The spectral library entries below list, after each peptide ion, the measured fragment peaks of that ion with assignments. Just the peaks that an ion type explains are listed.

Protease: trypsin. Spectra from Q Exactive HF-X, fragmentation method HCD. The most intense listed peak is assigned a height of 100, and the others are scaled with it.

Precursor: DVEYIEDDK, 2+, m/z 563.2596
- 101.109;3.8 (immonium K)
- 102.057;9.9 (immonium E)
- 129.104;51.8 (y1-H2O)
- 130.088;15.6 (y1-NH3)
- 136.078;92.6 (immonium Y)
- 147.115;39.2 (y1)
- 187.110;100.0 (a2)
- 215.106;27.8 (b2)
- 262.143;13.6 (y2)
- 344.148;9.9 (b3)
- 377.171;10.5 (y3)
- 488.208;6.6 (y4-H2O)
- 506.215;15.9 (y4)
- 619.301;16.4 (y5)
- 782.367;21.5 (y6)
- 893.401;8.5 (y7-H2O)
- 911.413;32.4 (y7)
Confidence in the match: 0.99